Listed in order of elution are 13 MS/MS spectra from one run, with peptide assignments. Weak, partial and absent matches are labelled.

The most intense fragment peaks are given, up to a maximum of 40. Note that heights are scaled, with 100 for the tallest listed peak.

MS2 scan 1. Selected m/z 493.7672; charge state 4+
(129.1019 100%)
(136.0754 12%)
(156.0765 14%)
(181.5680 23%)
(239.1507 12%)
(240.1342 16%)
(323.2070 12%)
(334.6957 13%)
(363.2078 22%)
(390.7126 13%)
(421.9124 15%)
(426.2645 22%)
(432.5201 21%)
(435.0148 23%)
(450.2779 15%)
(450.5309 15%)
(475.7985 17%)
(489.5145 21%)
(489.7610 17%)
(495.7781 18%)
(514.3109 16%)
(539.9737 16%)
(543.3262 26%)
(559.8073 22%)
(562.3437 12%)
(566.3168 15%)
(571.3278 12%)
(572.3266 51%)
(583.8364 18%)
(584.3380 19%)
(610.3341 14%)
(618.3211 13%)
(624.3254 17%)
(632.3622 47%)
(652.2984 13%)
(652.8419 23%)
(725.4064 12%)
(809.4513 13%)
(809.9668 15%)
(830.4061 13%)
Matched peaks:
y5+: 514.3109
y6+: 571.3278
y7++: 334.6957
y8+: 725.4064
y8++: 363.2078
b7++: 390.7126
b9++: 495.7781
b10++: 559.8073
b11++: 624.3254
b12++: 652.8419
prec-NH3++++: 489.5145
prec-NH3++++ isotope: 489.7610
Best candidate: RPRSGPEPLQEGPGPKGGR
Conf.: highly likely

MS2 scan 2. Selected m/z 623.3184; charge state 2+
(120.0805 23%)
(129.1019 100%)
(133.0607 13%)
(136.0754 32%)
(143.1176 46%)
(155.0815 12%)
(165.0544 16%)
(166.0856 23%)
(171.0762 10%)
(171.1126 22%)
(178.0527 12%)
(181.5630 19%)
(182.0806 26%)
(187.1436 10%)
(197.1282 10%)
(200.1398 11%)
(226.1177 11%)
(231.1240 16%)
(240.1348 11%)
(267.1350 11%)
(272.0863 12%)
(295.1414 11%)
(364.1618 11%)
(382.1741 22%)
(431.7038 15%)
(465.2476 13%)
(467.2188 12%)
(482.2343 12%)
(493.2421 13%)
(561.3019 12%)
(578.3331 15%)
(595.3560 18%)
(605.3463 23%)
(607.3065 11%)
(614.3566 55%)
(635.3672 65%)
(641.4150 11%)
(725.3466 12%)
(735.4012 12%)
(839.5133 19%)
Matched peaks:
y1+: 166.0856
y2+: 267.1350
y6+: 607.3065
y7+: 735.4012
b2+: 171.1126
b3-H2O+: 240.1348
a2+: 143.1176
F immonium: 120.0805
Best candidate: GISDHKPVSGTF selected as M+1
Conf.: highly likely

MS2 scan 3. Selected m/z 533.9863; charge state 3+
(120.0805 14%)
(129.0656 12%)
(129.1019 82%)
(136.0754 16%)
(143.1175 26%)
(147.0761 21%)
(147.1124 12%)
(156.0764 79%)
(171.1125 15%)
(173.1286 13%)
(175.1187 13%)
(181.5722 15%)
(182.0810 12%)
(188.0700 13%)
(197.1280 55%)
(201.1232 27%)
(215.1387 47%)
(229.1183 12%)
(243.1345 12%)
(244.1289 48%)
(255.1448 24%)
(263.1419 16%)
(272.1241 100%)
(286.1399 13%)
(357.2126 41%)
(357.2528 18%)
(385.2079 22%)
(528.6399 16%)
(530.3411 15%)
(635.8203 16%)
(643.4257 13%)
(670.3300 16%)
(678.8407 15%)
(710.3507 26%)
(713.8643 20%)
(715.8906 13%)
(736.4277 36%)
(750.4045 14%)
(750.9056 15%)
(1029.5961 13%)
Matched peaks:
y1+: 175.1187
y4+: 530.3411
y5+: 643.4257
y8+: 1029.5961
y12++: 736.4277
Best candidate: KSLEIEEKINKIR
Conf.: highly likely

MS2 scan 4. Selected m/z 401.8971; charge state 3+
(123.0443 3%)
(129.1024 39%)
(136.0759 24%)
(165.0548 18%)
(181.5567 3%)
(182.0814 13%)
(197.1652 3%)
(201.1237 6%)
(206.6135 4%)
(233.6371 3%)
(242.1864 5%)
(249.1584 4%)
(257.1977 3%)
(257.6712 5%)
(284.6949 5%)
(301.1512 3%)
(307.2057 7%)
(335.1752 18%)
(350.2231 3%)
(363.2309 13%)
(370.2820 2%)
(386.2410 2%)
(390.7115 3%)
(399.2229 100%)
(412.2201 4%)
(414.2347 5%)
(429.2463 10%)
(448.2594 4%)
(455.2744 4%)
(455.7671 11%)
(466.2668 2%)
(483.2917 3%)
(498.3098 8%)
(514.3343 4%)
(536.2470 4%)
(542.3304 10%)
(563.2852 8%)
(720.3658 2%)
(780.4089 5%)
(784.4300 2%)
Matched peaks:
y3+: 335.1752
y4+: 448.2594
y5+: 563.2852
b2+: 257.1977
b2++: 129.1024
b4+: 429.2463
b5+: 542.3304
b4-NH3+: 412.2201
b4-NH3++: 206.6135
a5+: 514.3343
internal KGD: 301.1512
internal KGDI: 414.2347
Best candidate: KKGDIVDIKGM
Conf.: almost certain

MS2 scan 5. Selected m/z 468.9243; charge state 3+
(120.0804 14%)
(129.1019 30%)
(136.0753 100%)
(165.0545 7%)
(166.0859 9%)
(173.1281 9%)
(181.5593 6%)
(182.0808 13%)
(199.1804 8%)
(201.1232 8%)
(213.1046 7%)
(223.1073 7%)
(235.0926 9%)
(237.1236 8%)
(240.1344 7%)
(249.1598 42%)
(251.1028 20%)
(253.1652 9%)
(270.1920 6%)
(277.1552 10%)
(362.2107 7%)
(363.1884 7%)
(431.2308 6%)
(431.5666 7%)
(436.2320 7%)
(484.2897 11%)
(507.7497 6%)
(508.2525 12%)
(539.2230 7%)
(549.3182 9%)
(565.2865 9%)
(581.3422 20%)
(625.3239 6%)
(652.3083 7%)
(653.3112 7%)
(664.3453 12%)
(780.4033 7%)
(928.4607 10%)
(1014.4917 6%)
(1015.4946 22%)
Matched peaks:
y4+: 549.3182
y5+: 664.3453
y10+++: 431.2308
b2+: 270.1920
b4+: 484.2897
b2-NH3+: 253.1652
b6-H2O++: 362.2107
F immonium: 120.0804
y10+++ isotope: 431.5666
Best candidate: LRVDKEDFNRI
Conf.: highly likely

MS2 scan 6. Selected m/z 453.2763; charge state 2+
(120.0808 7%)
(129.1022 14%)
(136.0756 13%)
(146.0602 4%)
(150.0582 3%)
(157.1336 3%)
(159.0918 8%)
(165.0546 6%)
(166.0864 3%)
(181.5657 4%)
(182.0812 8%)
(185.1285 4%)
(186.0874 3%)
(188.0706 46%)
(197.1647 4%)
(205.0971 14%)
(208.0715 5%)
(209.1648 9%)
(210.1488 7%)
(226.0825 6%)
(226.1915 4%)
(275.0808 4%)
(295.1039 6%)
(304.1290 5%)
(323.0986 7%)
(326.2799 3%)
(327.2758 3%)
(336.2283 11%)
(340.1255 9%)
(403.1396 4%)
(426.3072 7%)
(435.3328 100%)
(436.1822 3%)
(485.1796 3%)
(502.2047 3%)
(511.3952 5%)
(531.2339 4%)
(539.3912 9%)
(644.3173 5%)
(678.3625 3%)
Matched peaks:
y1+: 182.0812
b4+: 426.3072
b5+: 539.3912
a3+: 327.2758
a5+: 511.3952
Y immonium: 136.0756
Best candidate: KIIAIANY
Conf.: more likely than not

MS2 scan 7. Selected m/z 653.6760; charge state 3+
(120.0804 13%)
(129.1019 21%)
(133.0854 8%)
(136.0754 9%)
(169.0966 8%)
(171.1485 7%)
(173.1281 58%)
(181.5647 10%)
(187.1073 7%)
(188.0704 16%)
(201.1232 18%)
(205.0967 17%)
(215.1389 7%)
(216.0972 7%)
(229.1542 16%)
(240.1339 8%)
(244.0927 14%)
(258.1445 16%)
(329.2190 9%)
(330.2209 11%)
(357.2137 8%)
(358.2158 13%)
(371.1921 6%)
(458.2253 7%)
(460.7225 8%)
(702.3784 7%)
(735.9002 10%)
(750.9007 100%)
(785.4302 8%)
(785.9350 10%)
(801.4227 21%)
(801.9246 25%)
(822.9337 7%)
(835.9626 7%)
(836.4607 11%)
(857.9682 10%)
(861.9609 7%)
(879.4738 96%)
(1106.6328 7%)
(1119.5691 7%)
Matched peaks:
y10+: 1119.5691
y13++: 702.3784
y14++: 750.9007
y15++: 801.4227
y16++: 857.9682
b3+: 244.0927
b5+: 458.2253
a3+: 216.0972
F immonium: 120.0804
y15++ isotope: 801.9246
Best candidate: GGELTPAGRVQAEELGRAF selected as M+1
Conf.: highly likely

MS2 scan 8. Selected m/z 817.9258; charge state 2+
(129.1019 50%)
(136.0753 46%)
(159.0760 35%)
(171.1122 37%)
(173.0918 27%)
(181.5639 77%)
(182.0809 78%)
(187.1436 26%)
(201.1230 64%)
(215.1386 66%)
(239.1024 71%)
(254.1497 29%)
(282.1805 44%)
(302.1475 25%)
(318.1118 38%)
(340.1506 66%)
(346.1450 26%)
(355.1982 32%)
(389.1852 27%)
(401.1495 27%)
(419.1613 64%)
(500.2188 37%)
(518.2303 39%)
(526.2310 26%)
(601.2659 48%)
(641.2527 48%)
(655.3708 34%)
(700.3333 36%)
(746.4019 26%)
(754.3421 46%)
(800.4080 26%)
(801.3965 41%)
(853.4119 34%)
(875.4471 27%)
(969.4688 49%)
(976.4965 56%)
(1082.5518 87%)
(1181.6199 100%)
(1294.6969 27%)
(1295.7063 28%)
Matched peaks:
y1+: 182.0809
y2+: 239.1024
y3+: 340.1506
b9+: 969.4688
b10+: 1082.5518
b11+: 1181.6199
b12+: 1294.6969
internal SLPG: 355.1982
internal PGQNED: 641.2527
Y immonium: 136.0753
b12+ isotope: 1295.7063
Best candidate: KSLPGQNEDLVLTGY selected as M+1
Conf.: highly likely

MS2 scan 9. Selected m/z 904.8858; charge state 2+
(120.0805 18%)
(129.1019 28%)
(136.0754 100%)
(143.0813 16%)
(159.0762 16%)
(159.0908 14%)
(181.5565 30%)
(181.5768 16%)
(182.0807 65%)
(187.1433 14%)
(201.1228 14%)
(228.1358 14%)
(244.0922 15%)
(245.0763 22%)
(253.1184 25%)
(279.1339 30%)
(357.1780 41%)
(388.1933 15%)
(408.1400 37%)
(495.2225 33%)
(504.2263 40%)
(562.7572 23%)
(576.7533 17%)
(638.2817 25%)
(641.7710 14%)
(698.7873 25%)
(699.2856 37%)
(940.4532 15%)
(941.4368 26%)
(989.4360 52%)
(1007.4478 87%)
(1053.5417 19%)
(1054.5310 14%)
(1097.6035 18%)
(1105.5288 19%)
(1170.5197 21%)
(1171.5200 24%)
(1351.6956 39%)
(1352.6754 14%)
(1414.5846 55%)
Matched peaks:
y1+: 182.0807
y2+: 253.1184
b5+: 638.2817
b9+: 1007.4478
b10+: 1170.5197
b12+: 1414.5846
b9-H2O+: 989.4360
internal YED: 408.1400
F immonium: 120.0805
Y immonium: 136.0754
b10+ isotope: 1171.5200
Best candidate: FPEYTGPNTYEDAAAY
Conf.: highly likely

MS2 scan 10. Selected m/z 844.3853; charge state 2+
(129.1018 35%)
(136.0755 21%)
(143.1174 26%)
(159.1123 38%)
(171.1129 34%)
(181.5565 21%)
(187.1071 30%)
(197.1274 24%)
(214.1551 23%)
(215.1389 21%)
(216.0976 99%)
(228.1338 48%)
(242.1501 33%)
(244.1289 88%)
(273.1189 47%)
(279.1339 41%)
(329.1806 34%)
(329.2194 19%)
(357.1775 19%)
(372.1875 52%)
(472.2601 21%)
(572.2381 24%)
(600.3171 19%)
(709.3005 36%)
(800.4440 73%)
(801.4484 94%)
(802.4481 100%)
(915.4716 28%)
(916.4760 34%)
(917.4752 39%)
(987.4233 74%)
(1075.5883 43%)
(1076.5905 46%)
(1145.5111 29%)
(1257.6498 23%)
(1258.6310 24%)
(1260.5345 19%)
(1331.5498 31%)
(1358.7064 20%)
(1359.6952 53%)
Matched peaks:
y2+: 279.1339
y8+: 987.4233
y11+: 1260.5345
y12+: 1331.5498
b2+: 187.1071
b3+: 244.1289
a2+: 159.1123
internal GLA: 242.1501
internal GLAD: 357.1775
internal PIDMD: 572.2381
internal PIDMDH: 709.3005
Y immonium: 136.0755
Best candidate: SVGLADGTPIDMDHPY
Conf.: highly likely

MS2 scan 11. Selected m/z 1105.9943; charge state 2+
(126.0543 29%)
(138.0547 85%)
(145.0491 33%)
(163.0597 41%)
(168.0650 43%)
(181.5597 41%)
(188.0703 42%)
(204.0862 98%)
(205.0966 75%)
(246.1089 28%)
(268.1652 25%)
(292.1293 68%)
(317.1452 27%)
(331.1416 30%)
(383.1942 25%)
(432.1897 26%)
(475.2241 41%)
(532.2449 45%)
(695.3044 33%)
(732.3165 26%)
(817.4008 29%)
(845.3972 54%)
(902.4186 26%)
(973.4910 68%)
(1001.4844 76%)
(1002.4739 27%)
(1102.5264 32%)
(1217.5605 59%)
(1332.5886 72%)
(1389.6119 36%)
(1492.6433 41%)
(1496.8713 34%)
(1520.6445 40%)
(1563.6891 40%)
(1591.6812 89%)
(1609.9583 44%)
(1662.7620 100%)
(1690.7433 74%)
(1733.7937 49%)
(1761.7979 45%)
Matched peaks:
y1+: 205.0966
y2+: 292.1293
b6+: 732.3165
b7+: 845.3972
b8+: 902.4186
b9+: 1001.4844
b10+: 1102.5264
b11+: 1217.5605
b12+: 1332.5886
b13+: 1389.6119
b13++: 695.3044
b14+: 1520.6445
b15+: 1591.6812
b16+: 1690.7433
b17+: 1761.7979
y3-H2O+: 331.1416
y4-H2O+: 432.1897
a7+: 817.4008
a9+: 973.4910
a15+: 1563.6891
a16+: 1662.7620
a17+: 1733.7937
internal TGS: 246.1089
internal ATGS: 317.1452
Best candidate: DNRVSC[Carbamidomethyl]LGVTDDGMAVATGSW
Conf.: almost certain

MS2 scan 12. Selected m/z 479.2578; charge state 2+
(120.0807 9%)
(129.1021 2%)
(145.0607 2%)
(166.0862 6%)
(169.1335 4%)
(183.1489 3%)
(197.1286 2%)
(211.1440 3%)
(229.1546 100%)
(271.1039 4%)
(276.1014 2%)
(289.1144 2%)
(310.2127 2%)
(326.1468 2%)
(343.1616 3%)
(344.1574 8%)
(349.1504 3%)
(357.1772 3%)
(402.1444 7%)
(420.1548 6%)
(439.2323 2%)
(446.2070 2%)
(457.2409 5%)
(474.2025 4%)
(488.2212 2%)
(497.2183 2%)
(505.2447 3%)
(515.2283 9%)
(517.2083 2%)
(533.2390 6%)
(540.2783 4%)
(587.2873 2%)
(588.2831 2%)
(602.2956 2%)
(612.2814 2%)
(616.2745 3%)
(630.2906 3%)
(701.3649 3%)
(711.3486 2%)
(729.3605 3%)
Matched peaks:
y2+: 229.1546
b2+: 145.0607
b4+: 289.1144
b5+: 420.1548
b6+: 533.2390
b7+: 630.2906
b8+: 729.3605
y2-H2O+: 211.1440
y3-H2O+: 310.2127
b4-H2O+: 271.1039
b5-H2O+: 402.1444
b6-H2O+: 515.2283
b7-H2O+: 612.2814
b8-H2O+: 711.3486
a6+: 505.2447
a7+: 602.2956
a8+: 701.3649
internal PV-CO: 169.1335
internal PV: 197.1286
internal SGM: 276.1014
Best candidate: SGSGMLPVPL
Conf.: almost certain

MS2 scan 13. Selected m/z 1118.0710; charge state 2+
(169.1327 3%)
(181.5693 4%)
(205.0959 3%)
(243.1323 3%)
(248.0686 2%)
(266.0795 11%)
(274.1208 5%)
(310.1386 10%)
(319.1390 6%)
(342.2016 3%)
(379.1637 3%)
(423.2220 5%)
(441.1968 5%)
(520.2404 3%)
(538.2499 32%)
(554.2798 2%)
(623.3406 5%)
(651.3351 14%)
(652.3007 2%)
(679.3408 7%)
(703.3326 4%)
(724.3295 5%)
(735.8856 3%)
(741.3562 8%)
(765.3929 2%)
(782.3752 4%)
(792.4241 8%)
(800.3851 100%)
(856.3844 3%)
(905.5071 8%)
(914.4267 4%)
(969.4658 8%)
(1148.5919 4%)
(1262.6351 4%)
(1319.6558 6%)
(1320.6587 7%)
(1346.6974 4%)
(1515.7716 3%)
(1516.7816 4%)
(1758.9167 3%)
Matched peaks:
y2+: 266.0795
y3+: 379.1637
b6+: 679.3408
b7+: 792.4241
b8+: 905.5071
b11+: 1148.5919
b12+: 1262.6351
b13+: 1319.6558
b15+: 1515.7716
y2-H2O+: 248.0686
internal VLE: 342.2016
b13+ isotope: 1320.6587
b15+ isotope: 1516.7816
Best candidate: VVDEVHLIGGENGPVLEVIC[Carbamidomethyl]S
Conf.: highly likely

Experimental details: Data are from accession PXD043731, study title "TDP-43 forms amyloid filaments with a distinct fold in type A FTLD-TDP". The sample originates from Homo sapiens. Protein digestion was performed with chymotrypsin. Fragment spectra were generated by HCD and measured on Orbitrap Eclipse.